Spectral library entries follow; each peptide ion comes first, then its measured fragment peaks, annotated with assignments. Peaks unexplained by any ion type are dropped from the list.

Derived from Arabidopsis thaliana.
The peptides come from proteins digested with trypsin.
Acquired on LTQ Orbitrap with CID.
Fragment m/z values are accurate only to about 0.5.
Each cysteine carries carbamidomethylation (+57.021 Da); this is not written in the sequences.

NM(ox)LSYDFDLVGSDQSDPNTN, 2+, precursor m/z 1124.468
445.15   12 = y4 or b4-NH3
607.13   3 = b5-H2O
740.22   5 = b6
775.26   6 = y7
869.15   3 = b7-H2O
887.20   6 = b7
890.25   4 = y8
959.26   2 = y9-H2O
984.21   3 = b8-H2O
1002.07   14 = b8
1003.17   3 = b8 13C
1034.22   77 = y10
1133.23   3 = y11
1196.24   20 = b10-H2O
1214.28   100 = b10
1215.43   17 = b10 13C
1228.37   4 = y12-H2O
1229.51   3 = y12-H2O 13C
1246.32   10 = y12
1247.31   3 = y12 13C
1271.27   2 = b11
1361.35   10 = y13
1362.31   2 = y13 13C
1473.38   4 = b13
1601.41   5 = b14
1623.38   20 = y15
1785.54   6 = b16-H2O
1803.48   28 = b16
1804.42   16 = b16 13C
1873.55   9 = y17
Estimated probability: 0.99